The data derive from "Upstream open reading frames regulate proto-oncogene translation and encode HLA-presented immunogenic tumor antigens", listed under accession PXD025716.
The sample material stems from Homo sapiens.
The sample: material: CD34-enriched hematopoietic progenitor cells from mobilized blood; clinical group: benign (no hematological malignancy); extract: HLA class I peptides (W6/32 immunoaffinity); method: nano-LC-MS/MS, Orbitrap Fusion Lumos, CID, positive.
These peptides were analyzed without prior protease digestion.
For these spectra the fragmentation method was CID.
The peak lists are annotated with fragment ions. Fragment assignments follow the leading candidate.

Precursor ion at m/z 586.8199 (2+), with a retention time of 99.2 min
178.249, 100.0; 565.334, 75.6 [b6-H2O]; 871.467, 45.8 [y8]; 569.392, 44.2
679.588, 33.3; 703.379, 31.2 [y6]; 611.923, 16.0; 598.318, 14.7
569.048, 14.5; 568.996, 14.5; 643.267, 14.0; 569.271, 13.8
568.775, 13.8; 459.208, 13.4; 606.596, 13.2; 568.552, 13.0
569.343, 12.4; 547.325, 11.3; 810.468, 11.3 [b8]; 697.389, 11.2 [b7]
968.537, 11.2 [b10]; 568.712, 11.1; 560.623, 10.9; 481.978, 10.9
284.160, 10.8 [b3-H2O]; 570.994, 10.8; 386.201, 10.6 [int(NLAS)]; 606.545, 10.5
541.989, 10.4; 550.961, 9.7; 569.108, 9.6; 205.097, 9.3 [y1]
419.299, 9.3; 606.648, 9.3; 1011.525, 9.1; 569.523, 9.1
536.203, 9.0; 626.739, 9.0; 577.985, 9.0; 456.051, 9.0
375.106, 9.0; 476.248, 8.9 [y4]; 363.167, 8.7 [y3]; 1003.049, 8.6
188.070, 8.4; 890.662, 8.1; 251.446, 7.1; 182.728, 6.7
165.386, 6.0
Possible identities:
#1 STLPALNLASW (99%)
PTMs: none
Chemical formula: C54H85N13O16
Theoretical neutral mass: 1171.6237 Da
Mass error: +1.3 ppm
Bond coverage: 5 of 10
Protein: Myeloperoxidase (MPO, P05164)
Residues: 731-741
Order not shown by the fragments: S1-L3, P4-A5, L6-N7, A9-S10